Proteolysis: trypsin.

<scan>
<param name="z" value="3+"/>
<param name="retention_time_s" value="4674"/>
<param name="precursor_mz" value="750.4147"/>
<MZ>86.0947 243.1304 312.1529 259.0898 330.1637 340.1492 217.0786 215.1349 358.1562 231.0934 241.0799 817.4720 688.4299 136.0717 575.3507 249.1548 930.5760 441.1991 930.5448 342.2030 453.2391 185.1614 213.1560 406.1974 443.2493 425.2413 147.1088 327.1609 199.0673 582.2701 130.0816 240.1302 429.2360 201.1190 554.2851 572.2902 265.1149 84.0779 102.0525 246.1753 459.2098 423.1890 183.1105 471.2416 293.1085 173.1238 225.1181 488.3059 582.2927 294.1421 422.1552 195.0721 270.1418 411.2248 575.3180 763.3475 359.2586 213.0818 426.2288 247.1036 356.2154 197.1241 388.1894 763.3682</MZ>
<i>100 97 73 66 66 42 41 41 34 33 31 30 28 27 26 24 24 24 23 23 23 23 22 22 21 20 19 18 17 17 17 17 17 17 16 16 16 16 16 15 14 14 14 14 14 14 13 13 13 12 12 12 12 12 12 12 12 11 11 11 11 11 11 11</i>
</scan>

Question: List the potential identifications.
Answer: EEVLEYIGSLSVLELSELVK
Est. probability: 99%

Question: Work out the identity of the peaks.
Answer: 84.0779 imm. K-NH3; 86.0947 imm. L/I; 102.0525 a1; 130.0816 y1-NH3; 147.1088 y1; 173.1238 internal-SL-CO; 183.1105 internal-SL-H2O; 185.1614 internal-VL-CO; 199.0673 internal-SE-H2O; 201.1190 internal-SL; 213.1560 internal-VL; 215.1349 internal-LE-CO; 217.0786 internal-SE; 225.1181 internal-LE-H2O; 231.0934 a2; 241.0799 b2-H2O; 243.1304 internal-LE; 246.1753 y2; 259.0898 b2; 265.1149 internal-EY-CO; 293.1085 internal-EY; 330.1637 a3; 340.1492 b3-H2O; 342.2030 internal-EVL; 356.2154 internal-LEL; 358.1562 b3; 359.2586 y3; 388.1894 internal-LEY-H2O; 406.1974 internal-LEY; 429.2360 internal-SVLE; 443.2493 a4; 453.2391 b4-H2O; 459.2098 internal-ELSE; 471.2416 b4; 488.3059 y4; 575.3507 y5; 582.2701 b5-H2O; 688.4299 y6; 763.3475 b6; 817.4720 y7; 930.5448 y8

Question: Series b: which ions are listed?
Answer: b2, b3, b4 and b6.

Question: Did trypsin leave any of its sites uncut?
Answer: None were missed.

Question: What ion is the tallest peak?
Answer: The m/z 86.0947 peak is imm. L/I, meaning the immonium ion of leucine or isoleucine.